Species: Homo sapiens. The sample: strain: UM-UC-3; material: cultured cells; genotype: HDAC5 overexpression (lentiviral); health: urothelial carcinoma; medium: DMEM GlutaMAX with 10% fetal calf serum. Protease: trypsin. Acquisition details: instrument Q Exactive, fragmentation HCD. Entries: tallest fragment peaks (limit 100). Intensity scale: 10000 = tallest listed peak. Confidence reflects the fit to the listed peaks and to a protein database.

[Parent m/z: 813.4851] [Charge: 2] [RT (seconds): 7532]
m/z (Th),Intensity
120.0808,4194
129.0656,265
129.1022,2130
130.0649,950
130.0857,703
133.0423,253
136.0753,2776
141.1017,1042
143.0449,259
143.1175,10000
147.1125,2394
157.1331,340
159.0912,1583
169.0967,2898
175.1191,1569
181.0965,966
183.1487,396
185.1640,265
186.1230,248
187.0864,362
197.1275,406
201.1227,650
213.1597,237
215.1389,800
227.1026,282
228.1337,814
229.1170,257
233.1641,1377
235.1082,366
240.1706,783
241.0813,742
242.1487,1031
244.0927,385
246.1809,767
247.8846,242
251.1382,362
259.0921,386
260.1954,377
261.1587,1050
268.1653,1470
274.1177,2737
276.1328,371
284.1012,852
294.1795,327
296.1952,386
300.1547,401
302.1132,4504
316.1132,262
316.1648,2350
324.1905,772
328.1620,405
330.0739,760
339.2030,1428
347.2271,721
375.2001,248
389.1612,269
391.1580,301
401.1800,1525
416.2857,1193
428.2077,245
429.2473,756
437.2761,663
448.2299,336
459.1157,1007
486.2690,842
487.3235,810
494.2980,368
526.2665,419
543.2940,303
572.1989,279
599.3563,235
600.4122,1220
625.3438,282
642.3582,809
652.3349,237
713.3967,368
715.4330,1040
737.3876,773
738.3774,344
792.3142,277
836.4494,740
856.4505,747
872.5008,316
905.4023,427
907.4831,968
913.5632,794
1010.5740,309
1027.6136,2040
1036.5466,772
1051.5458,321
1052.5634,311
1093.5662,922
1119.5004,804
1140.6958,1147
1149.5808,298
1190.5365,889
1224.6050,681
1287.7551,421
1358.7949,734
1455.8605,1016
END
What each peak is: imm F = 120.08, y1-H2O = 129.10, y1-NH3 = 130.09, a1 = 143.12, y1 = 147.11, a2 = 240.17, int. IAG = 242.15, y2 = 246.18, b2 = 268.17, int. DIA = 300.15, int. PAF = 316.16, b3 = 339.20, int. FLN = 375.20, y4 = 416.29, int. PAFL = 429.25, b4 = 486.27, y5 = 487.32, int. PAFLN = 543.29, b5 = 599.36, y6 = 600.41, int. PAFLNV = 642.36, b6 = 713.40, y7 = 715.43, y9 = 913.56, y10 = 1027.61, y11 = 1140.70, y12 = 1287.76, y13 = 1358.79, y14 = 1455.86
Peptide call: [+57.0215]-IPAFLNVVDIAGLVK (good, 90%)
Elemental formula: C77H128N18O20
Explained intensity: 45%
Backbone bonds with an ion: 12 of 14
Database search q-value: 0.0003
Taxon: Homo sapiens
Stretches of unproven order: G12-L13